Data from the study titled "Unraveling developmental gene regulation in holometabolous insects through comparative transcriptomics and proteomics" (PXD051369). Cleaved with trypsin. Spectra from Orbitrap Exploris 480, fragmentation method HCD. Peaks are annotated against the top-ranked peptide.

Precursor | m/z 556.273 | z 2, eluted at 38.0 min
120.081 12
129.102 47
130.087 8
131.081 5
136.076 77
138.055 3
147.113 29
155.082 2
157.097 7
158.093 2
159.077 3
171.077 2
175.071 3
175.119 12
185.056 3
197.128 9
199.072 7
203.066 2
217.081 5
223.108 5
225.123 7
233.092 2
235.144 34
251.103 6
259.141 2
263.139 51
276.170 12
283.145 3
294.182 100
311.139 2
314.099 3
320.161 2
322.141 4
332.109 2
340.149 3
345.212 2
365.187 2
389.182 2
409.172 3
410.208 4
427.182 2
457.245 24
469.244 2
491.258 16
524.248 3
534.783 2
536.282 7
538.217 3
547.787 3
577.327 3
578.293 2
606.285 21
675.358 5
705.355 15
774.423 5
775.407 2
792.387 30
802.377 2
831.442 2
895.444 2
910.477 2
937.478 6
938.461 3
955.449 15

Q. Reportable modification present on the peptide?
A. The answer is no.

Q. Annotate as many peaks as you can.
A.
m/z 175.119: y1+ +R
m/z 276.170: y2+ +T
m/z 491.258: y4+ +SQ
m/z 606.285: y5+ +D
m/z 705.355: y6+ +V
m/z 792.387: y7+ +S
m/z 955.449: y8+ +Y
m/z 157.097: b2+ +GV
m/z 320.161: b3+ +Y
m/z 158.093: y1-NH3+
m/z 259.141: y2-NH3+
m/z 389.182: b4-H2O+
m/z 129.102: a2+
m/z 136.076: immonium Y

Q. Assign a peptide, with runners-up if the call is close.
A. GVYSVDSQTR
Confidence in the match: 0.99

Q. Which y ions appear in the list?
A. y1, y2, y4, y5, y6, y7 and y8.

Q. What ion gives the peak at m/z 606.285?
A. The peak at m/z 606.285 is y5+: the last 5 residues (DSQTR), charge 1+.

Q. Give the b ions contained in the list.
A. b2 and b3.

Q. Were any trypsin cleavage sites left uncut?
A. There are none.